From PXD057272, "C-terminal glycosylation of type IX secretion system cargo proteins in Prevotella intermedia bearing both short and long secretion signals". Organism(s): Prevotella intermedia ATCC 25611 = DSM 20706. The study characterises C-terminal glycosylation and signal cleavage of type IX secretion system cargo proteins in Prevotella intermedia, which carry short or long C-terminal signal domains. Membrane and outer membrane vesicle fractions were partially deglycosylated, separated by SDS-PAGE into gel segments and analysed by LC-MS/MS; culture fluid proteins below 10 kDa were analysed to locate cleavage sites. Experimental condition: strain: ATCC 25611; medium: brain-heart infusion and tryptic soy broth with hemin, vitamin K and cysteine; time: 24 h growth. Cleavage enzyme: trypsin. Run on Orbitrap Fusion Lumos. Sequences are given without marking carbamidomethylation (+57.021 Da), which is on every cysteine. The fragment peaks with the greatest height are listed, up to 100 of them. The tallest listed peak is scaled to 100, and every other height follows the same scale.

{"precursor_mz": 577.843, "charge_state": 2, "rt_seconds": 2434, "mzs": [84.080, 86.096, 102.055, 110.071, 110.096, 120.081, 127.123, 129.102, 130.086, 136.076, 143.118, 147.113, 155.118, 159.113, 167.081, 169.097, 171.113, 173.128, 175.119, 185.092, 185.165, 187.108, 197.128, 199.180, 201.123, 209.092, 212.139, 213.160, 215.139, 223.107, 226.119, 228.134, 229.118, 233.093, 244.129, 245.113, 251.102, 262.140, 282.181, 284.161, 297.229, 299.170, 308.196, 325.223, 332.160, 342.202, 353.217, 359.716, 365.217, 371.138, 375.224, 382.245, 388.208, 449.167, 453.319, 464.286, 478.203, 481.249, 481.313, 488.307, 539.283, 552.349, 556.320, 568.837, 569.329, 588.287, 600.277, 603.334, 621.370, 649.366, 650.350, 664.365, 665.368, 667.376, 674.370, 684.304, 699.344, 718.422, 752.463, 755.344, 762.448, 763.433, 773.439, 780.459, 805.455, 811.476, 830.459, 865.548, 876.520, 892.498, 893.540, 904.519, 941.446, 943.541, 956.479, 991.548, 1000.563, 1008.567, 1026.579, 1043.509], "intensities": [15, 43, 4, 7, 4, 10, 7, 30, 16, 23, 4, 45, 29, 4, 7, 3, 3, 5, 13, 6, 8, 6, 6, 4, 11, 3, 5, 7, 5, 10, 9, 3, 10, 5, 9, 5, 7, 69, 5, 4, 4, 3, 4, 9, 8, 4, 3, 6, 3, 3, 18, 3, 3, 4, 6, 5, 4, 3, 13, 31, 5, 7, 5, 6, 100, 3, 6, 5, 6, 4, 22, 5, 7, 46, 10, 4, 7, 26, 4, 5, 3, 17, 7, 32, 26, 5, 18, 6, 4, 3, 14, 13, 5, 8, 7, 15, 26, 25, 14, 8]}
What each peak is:
- 147.113: y1
- 262.140: y2
- 375.224: y3
- 488.307: y4
- 603.334: y5
- 674.370: y6
- 773.439: y7
- 830.459: y8
- 943.541: y9
- 1000.563: y10
- 155.118: b1
- 212.139: b2
- 325.223: b3
- 382.245: b4
- 481.313: b5
- 552.349: b6
- 667.376: b7
- 780.459: b8
- 893.540: b9
- 1008.567: b10
- 129.102: y1-H2O
- 130.086: y1-NH3
- 244.129: y2-H2O
- 245.113: y2-NH3
- 308.196: b3-NH3
- 365.217: b4-NH3
- 464.286: b5-NH3
- 649.366: b7-H2O
- 650.350: b7-NH3
- 762.448: b8-H2O
- 763.433: b8-NH3
- 876.520: b9-NH3
- 991.548: b10-NH3
- 127.123: a1
- 297.229: a3
- 453.319: a5
- 752.463: a8
- 865.548: a9
- 568.837: precursor-H2O++
- 569.329: precursor-NH3++
- 143.118: internal GL-CO
- 171.113: internal GL
- 201.123: internal DL-CO
- 228.134: internal GLG
- 229.118: internal DL
- 342.202: internal DLL
- 84.080: Imm-K-NH3
- 86.096: Imm-L/I
Peptide: [+26.0157]-KGLGVADLLDK (90%)
PTMs: an acetaldehyde adduct on the N-terminus
Theoretical neutral mass: 1153.6707 Da
Share of listed intensity explained: 68%
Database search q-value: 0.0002
Protein: Translation initiation factor IF-2 (infB, A0AAJ3VBH2)
Species: Prevotella intermedia
Measured neutral mass: 1153.671 Da